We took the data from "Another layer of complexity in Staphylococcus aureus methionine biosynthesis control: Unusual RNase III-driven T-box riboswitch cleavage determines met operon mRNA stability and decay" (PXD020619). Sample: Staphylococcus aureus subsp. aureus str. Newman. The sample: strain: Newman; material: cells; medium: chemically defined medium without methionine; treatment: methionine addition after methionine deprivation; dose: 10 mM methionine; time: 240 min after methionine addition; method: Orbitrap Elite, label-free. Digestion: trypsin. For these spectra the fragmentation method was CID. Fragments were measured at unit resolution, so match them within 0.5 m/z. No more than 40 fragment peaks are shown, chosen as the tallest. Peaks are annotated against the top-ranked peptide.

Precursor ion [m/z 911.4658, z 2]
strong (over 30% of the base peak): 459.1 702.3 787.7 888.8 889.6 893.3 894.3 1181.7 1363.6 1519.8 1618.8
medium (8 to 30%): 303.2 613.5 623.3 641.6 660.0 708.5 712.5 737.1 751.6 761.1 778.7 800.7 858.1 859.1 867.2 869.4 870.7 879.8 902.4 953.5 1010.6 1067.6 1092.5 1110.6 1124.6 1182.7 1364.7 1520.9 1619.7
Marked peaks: no assignments
Match: unidentified